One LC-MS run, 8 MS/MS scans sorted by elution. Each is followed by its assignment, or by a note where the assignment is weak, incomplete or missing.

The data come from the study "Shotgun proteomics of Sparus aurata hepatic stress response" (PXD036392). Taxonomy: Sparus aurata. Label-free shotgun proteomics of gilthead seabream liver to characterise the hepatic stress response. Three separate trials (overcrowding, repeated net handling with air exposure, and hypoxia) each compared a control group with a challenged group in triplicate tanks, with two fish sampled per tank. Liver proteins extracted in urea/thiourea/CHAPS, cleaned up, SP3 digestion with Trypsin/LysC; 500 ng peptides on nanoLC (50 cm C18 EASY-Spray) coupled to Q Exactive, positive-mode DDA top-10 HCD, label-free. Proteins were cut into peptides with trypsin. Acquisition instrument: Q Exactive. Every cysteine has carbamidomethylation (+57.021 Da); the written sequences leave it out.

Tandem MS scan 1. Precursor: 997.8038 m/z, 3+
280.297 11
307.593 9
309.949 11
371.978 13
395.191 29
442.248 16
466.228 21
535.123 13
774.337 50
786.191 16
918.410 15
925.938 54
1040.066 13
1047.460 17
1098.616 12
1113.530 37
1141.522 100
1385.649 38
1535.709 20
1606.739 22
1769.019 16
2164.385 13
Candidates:
1. FPEREDPQAAPPAEAPIQENGEAN(deam)GEVK	very weak
2. FPEREDPQAAPPAEAPIQEN(deam)GEANGEVK	very weak
Peaks accounted for (first sequence):
| m/z | ion |
|---|---|
| 1141.522 | b10 |
| 925.938 | y18++ |
| 774.337 | b6 |
| 1385.649 | y13 |
| 1113.530 | a10 |
| 395.191 | internal PPAE |
| 1606.739 | b15 |
| 466.228 | internal PPAEA |
| 1535.709 | b14 |
| 1047.460 | y10 |
| 918.410 | y9 |

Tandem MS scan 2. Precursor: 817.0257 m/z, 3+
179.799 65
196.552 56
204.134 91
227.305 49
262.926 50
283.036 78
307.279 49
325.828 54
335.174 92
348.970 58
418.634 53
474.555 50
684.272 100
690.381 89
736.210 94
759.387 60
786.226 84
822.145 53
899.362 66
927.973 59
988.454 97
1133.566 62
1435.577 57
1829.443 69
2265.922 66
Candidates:
1. SSWHDASAGYNETDTHLEIMGK	weak
Peaks accounted for:
| m/z | ion |
|---|---|
| 684.272 | b6 |
| 335.174 | y3 |
| 204.134 | y2 |
| 690.381 | y6 |
| 899.362 | b9 |

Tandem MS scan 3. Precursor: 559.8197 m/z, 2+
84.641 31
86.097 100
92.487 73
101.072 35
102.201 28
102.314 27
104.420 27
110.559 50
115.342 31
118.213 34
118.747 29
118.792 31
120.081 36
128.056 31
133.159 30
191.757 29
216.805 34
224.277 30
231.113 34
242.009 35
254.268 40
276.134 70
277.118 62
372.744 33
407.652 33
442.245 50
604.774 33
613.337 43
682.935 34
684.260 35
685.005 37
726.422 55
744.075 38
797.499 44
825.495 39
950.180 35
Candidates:
1. RGLGAGTLVQF	moderate
Peaks accounted for:
| m/z | ion |
|---|---|
| 86.097 | imm. L/I |
| 276.134 | y2-H2O |
| 277.118 | y2-NH3 |
| 726.422 | b8 |
| 797.499 | a9 |
| 613.337 | b7 |
| 825.495 | b9 |
| 120.081 | imm. F |
| 101.072 | imm. Q |

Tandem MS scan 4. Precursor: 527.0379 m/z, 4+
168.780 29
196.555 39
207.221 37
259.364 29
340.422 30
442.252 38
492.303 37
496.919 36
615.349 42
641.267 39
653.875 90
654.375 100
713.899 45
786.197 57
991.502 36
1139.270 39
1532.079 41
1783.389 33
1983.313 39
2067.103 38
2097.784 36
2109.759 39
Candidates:
1. LWNTFHPPELVRPTLER	weak
Peaks accounted for:
| m/z | ion |
|---|---|
| 654.375 | y11++ iso1 |
| 653.875 | y11++ |
| 713.899 | y12-NH3++ |
| 615.349 | y5 |
| 492.303 | y8++ |

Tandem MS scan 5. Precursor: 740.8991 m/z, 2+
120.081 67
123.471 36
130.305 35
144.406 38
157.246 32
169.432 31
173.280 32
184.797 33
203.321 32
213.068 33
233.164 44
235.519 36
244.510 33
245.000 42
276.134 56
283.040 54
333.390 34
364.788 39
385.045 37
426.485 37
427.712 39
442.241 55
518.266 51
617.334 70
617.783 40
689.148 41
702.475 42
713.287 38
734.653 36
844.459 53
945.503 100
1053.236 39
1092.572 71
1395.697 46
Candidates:
1. IFQFTNIVSNAAR	strong
Peaks accounted for:
| m/z | ion |
|---|---|
| 945.503 | y9 |
| 1092.572 | y10 |
| 617.334 | y6 |
| 120.081 | imm. F |
| 844.459 | y8 |
| 518.266 | y5 |
| 233.164 | a2 |

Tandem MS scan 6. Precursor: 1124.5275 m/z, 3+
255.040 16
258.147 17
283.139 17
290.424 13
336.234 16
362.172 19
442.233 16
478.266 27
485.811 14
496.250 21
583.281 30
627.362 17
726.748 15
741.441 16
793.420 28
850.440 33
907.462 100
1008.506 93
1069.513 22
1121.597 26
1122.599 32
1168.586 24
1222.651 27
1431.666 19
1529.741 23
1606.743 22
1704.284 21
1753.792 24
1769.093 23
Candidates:
1. GILNN(deam)GHSFQVDFVDDTDSSTLTGGPISGTYR	moderate
2. GILN(deam)NGHSFQVDFVDDTDSSTLTGGPISGTYR	very weak
Peaks accounted for (first sequence):
| m/z | ion |
|---|---|
| 907.462 | y9 |
| 1008.506 | y10 |
| 850.440 | y8 |
| 1122.599 | y11 iso1 |
| 583.281 | y5 |
| 793.420 | y7 |
| 1222.651 | y12 |
| 1121.597 | y11 |
| 1168.586 | b11 |
| 1529.741 | b14 |
| 1069.513 | b10 |
| 496.250 | y4 |
| 362.172 | internal VDF |
| 283.139 | y5-H2O++ |
| 258.147 | internal ISG |

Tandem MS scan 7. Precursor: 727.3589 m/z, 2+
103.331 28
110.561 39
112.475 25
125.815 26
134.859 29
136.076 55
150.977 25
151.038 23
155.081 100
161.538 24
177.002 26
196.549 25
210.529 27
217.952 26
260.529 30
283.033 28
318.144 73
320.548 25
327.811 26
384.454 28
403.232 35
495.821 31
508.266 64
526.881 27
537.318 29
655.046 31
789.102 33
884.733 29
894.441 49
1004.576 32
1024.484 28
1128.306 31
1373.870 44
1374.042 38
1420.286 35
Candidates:
1. PGYLEATVDWFR	weak
Peaks accounted for:
| m/z | ion |
|---|---|
| 155.081 | b2 |
| 318.144 | b3 |
| 508.266 | y3 |
| 136.076 | imm. Y |
| 894.441 | y7 |

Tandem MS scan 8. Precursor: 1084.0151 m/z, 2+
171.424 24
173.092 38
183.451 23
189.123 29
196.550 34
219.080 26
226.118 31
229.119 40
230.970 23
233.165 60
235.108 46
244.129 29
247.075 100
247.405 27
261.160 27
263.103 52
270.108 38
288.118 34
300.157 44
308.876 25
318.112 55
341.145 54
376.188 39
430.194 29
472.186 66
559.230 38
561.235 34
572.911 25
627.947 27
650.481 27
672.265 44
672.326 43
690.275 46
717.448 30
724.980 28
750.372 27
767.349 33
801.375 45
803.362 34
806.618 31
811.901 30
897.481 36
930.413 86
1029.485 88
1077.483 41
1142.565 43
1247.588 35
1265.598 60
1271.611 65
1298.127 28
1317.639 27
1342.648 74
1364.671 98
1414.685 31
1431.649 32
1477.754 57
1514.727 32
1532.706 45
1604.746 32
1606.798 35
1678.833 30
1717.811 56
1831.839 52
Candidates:
1. MDATAAELVEERDTALDFLG	very strong
Peaks accounted for:
| m/z | ion |
|---|---|
| 247.075 | b2 |
| 1364.671 | y12 |
| 472.186 | b5-H2O |
| 1265.598 | y11 |
| 1477.754 | y13 |
| 318.112 | b3 |
| 1831.839 | b17 |
| 690.275 | b7 |
| 1532.706 | b14 |
| 300.157 | internal ALD |
| 672.265 | b7-H2O |
| 376.188 | internal LDF |
| 270.108 | internal DAT-H2O |
| 1247.588 | y11-H2O |
| 1606.798 | y14 |
| 803.362 | b8 |
| 561.235 | b6 |
| 288.118 | internal DAT |
| 1431.649 | b13 |
| 226.118 | internal ATA-H2O |
| 244.129 | internal ATA |
| 189.123 | y2 |
| 219.080 | a2 |